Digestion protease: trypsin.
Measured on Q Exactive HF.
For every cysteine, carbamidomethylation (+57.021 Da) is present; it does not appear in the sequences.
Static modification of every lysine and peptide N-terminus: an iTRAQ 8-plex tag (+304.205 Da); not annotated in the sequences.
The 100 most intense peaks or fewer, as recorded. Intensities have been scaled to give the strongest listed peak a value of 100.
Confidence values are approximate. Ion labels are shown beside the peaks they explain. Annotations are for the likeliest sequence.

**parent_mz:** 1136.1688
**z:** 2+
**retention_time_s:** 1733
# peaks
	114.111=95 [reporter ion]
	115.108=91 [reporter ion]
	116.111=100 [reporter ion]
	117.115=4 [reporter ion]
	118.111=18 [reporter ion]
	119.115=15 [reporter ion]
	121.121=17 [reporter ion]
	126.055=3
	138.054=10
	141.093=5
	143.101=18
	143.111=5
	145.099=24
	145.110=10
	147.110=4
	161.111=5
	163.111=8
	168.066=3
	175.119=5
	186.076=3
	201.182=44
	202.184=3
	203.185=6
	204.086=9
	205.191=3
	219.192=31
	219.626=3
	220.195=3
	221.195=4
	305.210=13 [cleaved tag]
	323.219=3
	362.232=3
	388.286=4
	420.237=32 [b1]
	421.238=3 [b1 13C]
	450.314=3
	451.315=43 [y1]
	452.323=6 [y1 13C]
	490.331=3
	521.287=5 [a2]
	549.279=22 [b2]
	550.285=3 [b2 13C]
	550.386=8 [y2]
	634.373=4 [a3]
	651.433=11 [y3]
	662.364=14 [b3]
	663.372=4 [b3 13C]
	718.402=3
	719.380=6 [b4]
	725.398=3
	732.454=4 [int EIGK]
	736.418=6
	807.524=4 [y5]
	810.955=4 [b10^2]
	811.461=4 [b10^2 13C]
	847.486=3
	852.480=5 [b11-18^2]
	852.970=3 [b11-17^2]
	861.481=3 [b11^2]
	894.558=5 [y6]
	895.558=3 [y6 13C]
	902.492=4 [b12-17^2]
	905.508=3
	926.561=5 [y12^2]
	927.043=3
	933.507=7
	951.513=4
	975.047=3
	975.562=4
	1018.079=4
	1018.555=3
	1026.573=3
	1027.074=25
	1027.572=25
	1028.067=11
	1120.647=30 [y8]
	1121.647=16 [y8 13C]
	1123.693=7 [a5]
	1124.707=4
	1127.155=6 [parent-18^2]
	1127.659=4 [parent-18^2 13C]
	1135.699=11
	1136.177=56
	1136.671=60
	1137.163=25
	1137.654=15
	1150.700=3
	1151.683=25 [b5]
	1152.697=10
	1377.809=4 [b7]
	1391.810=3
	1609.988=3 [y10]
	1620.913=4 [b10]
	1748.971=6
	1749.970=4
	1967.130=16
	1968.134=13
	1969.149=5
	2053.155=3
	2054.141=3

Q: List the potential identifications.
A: DEIGKPESGVTVK (very high)

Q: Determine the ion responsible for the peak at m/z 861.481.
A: Peak at m/z 861.481, assigned b11^2: the first 11 residues (DEIGKPESGVT), charge 2+.

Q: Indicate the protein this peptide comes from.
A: Heterogeneous nuclear ribonucleoprotein 87F (A0A976YHH5), residues 92 to 104 (shared; other genes: 2).

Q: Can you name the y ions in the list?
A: y1, y2, y3, y5, y6, y8, y10 and y12.